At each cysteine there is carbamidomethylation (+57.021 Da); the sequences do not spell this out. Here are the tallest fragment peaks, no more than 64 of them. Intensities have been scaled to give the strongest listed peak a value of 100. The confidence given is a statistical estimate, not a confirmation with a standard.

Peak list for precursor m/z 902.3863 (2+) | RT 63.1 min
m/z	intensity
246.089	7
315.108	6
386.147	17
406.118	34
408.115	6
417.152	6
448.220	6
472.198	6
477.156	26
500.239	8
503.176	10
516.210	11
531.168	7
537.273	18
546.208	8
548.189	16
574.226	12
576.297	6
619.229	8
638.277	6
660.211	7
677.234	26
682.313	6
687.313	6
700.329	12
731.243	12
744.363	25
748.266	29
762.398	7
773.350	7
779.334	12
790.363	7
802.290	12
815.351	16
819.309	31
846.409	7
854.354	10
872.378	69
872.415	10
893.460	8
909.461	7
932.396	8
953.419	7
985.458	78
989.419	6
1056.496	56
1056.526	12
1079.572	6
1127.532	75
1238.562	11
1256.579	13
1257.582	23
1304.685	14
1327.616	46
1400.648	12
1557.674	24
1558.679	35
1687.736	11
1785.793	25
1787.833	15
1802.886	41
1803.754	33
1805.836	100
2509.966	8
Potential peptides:
1) NMCAAEAALGDYNFEK 0.99
Modified residues: only the fixed ones
Molecular formula: C76H114N20O27S2
Calculated mass: 1802.7604 Da
Share of listed intensity explained: 58%
Cleavages seen: 11 of 15
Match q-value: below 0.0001
Identified fragments: y4+ 537.273, y5+ 700.329, y6+ 815.351, y7+ 872.378, y8+ 985.458, y9+ 1056.496, y10+ 1127.532, y11+ 1256.579, y12+ 1327.616, y14+ 1558.679, b2+ 246.089, b3+ 406.118, b4+ 477.156, b5+ 548.189, b6+ 677.234, b7+ 748.266, b8+ 819.309, b9+ 932.396, b10+ 989.419, y5-H2O+ 682.313, y7-H2O+ 854.354, y11-H2O+ 1238.562, b5-NH3+ 531.168, b6-NH3+ 660.211, b7-NH3+ 731.243, b8-NH3+ 802.290, prec+ 1803.754

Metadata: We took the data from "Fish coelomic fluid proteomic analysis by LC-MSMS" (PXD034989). Enzymatic digestion was performed using trypsin. Acquired on timsTOF Pro.